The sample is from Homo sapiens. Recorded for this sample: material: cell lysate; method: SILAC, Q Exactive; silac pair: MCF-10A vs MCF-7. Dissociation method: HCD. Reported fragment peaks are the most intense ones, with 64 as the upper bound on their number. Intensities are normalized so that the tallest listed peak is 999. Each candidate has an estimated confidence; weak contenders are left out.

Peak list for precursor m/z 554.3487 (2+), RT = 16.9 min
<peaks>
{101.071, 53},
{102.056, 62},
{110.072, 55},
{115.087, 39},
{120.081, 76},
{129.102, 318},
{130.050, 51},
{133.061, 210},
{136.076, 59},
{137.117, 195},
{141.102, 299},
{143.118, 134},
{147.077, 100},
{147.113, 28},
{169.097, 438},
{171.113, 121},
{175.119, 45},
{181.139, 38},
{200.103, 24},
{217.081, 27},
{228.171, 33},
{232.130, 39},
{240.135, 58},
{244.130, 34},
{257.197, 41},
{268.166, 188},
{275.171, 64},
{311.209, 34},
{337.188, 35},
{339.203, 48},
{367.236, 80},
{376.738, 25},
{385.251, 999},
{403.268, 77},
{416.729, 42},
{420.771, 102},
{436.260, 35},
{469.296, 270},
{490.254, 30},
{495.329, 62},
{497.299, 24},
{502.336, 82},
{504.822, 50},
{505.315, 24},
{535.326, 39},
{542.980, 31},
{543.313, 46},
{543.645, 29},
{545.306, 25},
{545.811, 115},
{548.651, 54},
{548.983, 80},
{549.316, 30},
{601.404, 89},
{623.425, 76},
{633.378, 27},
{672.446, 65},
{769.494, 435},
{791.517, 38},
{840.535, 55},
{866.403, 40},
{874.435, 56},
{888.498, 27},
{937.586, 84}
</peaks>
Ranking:
1. VAPAPAVVKKQ (0.99)
Mods: none | Monoisotopic mass: 1106.6812 Da | Mass error: +1.5 ppm | Backbone bonds with an ion: 9 of 10 | Protein: Large ribosomal subunit protein eL8 (RPL7A, P62424) | Location: 12-22 | Species: Homo sapiens | Neutral mass: 1106.683 Da | Order not fixed by the main ion series: V1-A2
Explained peaks: 101.071 is immonium Q | 130.050 is y(1)-NH3 | 141.102 is AP-CO internal | 143.118 is a(2) | 147.077 is y(1) | 169.097 is AP internal | 171.113 is b(2) | 228.171 is VK internal | 240.135 is APA internal | 257.197 is KK internal | 268.166 is b(3) | 275.171 is y(2) | 311.209 is a(4) | 337.188 is APAP internal | 339.203 is b(4) | 367.236 is PAVV internal | 376.738 is y(7)-NH3++ | 385.251 is y(7)++ | 403.268 is y(3) | 420.771 is y(8)++ | 436.260 is b(5) | 469.296 is y(9)++ | 495.329 is PAVVK internal | 502.336 is y(4) | 535.326 is PAPAVV internal | 601.404 is y(5) | 623.425 is PAVVKK internal | 672.446 is y(6) | 769.494 is y(7) | 840.535 is y(8) | 937.586 is y(9)